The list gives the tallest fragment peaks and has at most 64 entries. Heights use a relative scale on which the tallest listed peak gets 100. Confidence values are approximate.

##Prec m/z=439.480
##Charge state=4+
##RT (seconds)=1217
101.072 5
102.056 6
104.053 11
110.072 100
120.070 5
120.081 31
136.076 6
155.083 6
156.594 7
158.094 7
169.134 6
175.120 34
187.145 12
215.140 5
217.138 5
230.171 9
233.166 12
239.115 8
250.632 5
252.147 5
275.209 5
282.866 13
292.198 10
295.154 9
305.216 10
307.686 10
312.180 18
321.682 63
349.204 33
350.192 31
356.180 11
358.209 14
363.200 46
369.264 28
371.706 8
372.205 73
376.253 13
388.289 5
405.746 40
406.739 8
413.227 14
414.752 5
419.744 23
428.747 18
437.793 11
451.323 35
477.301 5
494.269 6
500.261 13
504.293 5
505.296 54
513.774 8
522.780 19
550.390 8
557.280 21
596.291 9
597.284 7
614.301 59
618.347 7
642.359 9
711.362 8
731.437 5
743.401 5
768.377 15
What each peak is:
mz,ion
175.120,y1+ +R
312.180,y2+ +H
156.594,y2++
413.227,y3+ +T
500.261,y4+ +S
250.632,y4++
557.280,y5+ +G
614.301,y6+ +G
711.362,y7+ +P
356.180,y7++
768.377,y8+ +G
376.253,b1+ +[TMTpro]-A
505.296,b2+ +E
642.359,b3+ +H
321.682,b3++
743.401,b4+ +T
372.205,b4++
428.747,b5++ +L
494.269,b6++ +M
522.780,b7++ +G
158.094,y1-NH3+
295.154,y2-NH3+
596.291,y6-H2O+
597.284,y6-NH3+
363.200,b4-H2O++
419.744,b5-H2O++
513.774,b7-H2O++
477.301,a2+
155.083,internal-GP
187.145,internal-TL-CO
215.140,internal-TL
239.115,internal-HT
102.056,imm. E
104.053,imm. M
110.072,imm. H
305.216,intact tag
Proposed peptides:
1) [TMTpro]-AEHTLMGPGGSTHR (0.99)
Elemental formula: C67[13C]7H120N22[15N]2O23S | Theoretical neutral mass: 1753.8854 Da | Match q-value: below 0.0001 | Protein: ARF GTPase-activating protein GIT1 (Git1, Q68FF6) | Observed mass: 1753.891 Da | Order not shown by the fragments: none

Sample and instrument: Derived from Mus musculus. Conditions of this sample: material: medial prefrontal cortex. The peptides result from digestion with trypsin. Data were collected on Orbitrap Fusion Lumos.